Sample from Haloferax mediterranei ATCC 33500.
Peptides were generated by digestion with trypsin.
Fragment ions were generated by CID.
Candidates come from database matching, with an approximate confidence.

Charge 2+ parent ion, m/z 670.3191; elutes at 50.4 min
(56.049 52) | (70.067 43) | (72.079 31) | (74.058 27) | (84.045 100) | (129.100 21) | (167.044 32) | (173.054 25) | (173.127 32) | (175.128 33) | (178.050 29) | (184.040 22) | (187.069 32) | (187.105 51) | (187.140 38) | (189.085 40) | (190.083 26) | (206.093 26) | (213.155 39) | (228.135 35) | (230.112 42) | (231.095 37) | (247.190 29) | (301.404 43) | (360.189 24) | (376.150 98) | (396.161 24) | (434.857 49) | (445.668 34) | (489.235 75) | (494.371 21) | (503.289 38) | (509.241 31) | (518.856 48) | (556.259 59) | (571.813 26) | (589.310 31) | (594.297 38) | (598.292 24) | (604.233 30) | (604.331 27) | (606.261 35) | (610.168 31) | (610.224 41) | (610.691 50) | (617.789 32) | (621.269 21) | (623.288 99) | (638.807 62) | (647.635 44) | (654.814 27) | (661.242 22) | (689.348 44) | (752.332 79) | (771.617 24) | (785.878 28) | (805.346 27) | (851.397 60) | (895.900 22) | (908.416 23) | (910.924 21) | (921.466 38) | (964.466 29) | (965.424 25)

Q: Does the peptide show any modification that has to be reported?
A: Yes, namely oxidation on M3.

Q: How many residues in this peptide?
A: Its length is 12 residues.

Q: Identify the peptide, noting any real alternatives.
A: {"DLM(+15.99)LVEGGGNYR": "firm"}

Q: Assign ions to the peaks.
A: 72.079 (V immonium) | 84.045 (E-H2O immonium) | 376.150 (b_3+) | 489.235 (b_4+) | 509.241 (y_4+) | 556.259 (y_10++) | 606.261 (y_6-NH3+) | 623.288 (y_6+) | 752.332 (y_7+) | 851.397 (y_8+) | 964.466 (y_9+)

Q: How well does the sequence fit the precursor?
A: The deviation from the calculated m/z of 670.3192 is -0.1 ppm.